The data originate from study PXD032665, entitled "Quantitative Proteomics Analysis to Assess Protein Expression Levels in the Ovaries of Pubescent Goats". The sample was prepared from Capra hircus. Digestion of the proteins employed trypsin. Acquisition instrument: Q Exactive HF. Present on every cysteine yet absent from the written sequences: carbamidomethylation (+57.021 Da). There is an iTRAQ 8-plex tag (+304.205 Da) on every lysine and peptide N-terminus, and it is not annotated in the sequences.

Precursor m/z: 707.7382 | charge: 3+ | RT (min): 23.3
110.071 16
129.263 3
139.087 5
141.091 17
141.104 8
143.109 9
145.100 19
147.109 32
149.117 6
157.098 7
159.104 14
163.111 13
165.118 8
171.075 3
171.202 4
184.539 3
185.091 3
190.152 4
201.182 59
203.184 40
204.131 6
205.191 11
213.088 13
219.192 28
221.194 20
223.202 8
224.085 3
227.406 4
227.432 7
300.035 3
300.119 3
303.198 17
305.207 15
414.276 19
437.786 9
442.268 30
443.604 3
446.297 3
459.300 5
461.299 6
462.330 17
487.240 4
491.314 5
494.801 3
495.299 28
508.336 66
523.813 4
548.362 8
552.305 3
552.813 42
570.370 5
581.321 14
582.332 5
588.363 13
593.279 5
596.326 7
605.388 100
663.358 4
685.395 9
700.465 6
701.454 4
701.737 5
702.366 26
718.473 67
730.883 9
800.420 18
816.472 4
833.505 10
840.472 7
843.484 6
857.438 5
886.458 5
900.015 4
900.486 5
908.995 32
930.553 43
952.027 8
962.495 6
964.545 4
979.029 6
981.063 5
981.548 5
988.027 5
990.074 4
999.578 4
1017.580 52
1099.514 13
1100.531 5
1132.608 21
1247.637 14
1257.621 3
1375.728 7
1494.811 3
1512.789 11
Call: unassigned
Measured neutral mass: 2120.193 Da